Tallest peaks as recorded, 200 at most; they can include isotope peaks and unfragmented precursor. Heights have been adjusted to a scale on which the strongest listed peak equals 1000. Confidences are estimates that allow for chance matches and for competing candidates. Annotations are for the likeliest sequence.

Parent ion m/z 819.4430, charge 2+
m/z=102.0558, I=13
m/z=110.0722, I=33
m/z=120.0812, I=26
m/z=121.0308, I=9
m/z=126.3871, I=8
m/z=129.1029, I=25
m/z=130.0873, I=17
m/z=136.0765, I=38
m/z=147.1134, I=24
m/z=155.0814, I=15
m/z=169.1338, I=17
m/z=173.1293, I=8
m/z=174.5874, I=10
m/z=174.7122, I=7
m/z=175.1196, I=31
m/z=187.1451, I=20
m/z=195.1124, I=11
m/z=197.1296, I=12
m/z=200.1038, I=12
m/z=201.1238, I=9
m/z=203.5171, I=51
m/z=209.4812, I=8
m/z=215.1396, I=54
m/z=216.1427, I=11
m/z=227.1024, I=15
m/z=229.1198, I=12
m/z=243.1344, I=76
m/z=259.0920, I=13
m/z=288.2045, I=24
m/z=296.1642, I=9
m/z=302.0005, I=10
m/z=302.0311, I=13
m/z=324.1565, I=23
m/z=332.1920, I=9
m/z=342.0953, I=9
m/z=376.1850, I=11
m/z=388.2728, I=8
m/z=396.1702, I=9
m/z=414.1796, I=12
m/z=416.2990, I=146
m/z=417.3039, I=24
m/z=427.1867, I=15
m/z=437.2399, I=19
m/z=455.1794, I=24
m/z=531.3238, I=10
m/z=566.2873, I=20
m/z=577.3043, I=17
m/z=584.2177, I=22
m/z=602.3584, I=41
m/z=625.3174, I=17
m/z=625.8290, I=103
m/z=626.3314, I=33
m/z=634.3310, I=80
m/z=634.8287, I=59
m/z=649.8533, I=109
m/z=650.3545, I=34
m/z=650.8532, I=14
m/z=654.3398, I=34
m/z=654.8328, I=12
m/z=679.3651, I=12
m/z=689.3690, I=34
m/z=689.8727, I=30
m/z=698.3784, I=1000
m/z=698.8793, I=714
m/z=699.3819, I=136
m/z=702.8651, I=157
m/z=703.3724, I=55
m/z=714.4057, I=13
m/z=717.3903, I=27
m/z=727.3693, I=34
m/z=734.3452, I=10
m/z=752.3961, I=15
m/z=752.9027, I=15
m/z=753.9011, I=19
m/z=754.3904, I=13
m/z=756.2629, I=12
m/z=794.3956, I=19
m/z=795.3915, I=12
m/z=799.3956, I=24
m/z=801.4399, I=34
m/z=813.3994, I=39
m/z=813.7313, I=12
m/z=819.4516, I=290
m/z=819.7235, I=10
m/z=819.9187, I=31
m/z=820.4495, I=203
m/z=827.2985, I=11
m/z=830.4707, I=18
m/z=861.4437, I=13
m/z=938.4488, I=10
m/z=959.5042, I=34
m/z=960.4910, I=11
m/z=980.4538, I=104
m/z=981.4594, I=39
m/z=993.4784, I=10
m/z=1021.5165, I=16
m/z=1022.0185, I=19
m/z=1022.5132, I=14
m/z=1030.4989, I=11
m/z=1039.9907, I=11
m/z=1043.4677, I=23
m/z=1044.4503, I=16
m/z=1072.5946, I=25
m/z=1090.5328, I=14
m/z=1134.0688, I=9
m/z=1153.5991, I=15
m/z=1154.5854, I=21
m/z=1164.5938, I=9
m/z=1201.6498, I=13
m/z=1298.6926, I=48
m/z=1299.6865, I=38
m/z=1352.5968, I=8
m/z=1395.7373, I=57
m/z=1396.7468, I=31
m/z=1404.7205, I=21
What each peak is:
- y1, 147.1134
- y3, 416.2990
- y4, 531.3238
- y5, 602.3584
- y6, 717.3903
- y7, 830.4707
- y8, 959.5042
- y9, 1072.5946
- y10, 1201.6498
- y11, 1298.6926
- y11++, 649.8533
- y12, 1395.7373
- y12++, 698.3784
- b2, 243.1344
- b4, 437.2399
- b5, 566.2873
- b6, 679.3651
- y1-H2O, 129.1029
- y1-NH3, 130.0873
- y12-H2O++, 689.3690
- y13-H2O++, 753.9011
- y13-NH3++, 754.3904
- a2, 215.1396
- PP internal, 195.1124
- LD-CO internal, 201.1238
- EP internal, 227.1024
- LD internal, 229.1198
- EPP internal, 324.1565
- imm. E, 102.0558
- a2 iso1, 216.1427
- y3 iso1, 417.3039
- y11++ iso1, 650.3545
- y11++ iso2, 650.8532
- y12-H2O++ iso1, 689.8727
- y12++ iso1, 698.8793
- y12++ iso2, 699.3819
- y11 iso1, 1299.6865
- y12 iso1, 1396.7468
Best candidate: IEPPEIELDADLRK
Certainty: confident
Chemical formula: C72H120N18O25
Theoretical neutral mass: 1636.8672 Da
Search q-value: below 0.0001
Protein: Titin (TTN, Q8WZ42)
Location: 26029-26042
Observed mass: 1636.871 Da

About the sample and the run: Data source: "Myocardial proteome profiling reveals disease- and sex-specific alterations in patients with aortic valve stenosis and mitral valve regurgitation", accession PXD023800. Sample: Homo sapiens. Recorded for this sample: run type: pooled QC; method: Q Exactive HF-X, label-free data-dependent acquisition, unfractionated. The peptides result from digestion with trypsin. Fragmentation: HCD.